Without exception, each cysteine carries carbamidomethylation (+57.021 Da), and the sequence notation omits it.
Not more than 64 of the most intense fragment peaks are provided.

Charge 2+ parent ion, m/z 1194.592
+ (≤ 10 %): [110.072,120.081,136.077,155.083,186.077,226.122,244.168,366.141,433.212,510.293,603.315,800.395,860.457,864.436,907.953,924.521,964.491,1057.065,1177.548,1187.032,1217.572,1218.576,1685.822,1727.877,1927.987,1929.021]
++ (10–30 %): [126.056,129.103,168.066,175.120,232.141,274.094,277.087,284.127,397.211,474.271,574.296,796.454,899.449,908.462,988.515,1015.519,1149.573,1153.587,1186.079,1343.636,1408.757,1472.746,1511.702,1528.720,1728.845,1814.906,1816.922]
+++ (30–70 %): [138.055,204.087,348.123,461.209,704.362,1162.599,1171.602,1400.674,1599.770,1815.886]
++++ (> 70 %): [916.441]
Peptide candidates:
#1 M(+15.99)EALISKAQGGDGVVPDTELEGR - 0.99
Mods: oxidation on M1; Elemental formula: C99H166N28O38S; Monoisotopic mass: 2387.1639 Da; Intensity explained: 72%; Bond coverage: 17 of 22; Protein match: Laminin subunit gamma-2 (LAMC2, Q13753); Measured neutral mass: 2387.169 Da
Identified fragments:
175.120  y1
232.141  y2
277.087  b2
284.127  b3-CH4SO
348.123  b3
397.211  b4-CH4SO
433.212  a4
461.209  b4
474.271  y4
510.293  b5-CH4SO
574.296  b5
603.315  y5
704.362  y6
800.395  y16^2
860.457  b8
864.436  y17^2
899.449  y18-NH3^2
907.953  y18^2
908.462  y18^2 13C
916.441  y8
924.521  b9-CH4SO
964.491  y19^2
988.515  b9
1015.519  y9
1153.587  y11-H2O
1162.599  prec-CH4SO^2
1171.602  y11
1186.079  prec-NH3^2
1217.572  b12
1218.576  b12 13C
1343.636  y13
1400.674  y14
1408.757  b15-CH4SO
1472.746  b15
1511.702  y15-NH3
1528.720  y15
1599.770  y16
1727.877  y17
1814.906  y18
1927.987  y19

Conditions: The sample was sourced from Homo sapiens. Sample details: material: integrin adhesion complexes from keratinocytes; time: 72 h culture; extract: DTBP-crosslinked integrin adhesion complex isolation, in-gel trypsin digestion. Digest: trypsin. Instrument of acquisition: Q Exactive HF.